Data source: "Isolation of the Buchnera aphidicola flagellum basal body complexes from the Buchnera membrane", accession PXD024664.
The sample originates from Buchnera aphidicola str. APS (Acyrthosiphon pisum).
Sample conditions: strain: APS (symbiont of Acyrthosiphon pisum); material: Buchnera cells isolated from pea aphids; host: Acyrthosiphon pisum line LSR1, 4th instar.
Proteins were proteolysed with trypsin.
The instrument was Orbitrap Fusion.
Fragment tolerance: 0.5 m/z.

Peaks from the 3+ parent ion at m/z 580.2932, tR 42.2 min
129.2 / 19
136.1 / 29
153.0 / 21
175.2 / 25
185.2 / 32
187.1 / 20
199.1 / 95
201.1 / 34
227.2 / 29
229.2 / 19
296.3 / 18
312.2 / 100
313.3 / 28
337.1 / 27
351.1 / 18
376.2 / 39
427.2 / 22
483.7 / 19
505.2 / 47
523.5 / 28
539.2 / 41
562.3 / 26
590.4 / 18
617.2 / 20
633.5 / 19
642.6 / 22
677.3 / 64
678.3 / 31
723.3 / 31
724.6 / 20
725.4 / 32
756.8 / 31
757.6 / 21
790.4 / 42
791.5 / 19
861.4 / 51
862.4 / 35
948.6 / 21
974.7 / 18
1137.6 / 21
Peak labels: y1 (175.2) | y2 (312.2) | y3 (427.2) | y4 (590.4) | y5 (677.3) | y6 (790.4) | y7 (861.4) | y8 (974.7) | y9 (1137.6) | y12(2+) (756.8) | y12(3+) (505.2) | b2 (227.2) | a2 (199.1) | a3 (296.3) | imm. Y (136.1) | y5 M+1 (678.3) | y6 M+1 (791.5) | y7 M+1 (862.4)
Assignment: ILPMM[Oxidation]YLALSYDHR (confidence 80%); else ILPM[Oxidation]MYLALSYDHR (confidence 20%)
The site of the modification is ambiguous.
From protein: Dihydrolipoyllysine-residue succinyltransferase component of 2-oxoglutarate dehydrogenase complex (sucB, P57389)
Location: 379-392
Measured neutral mass: 1737.858 Da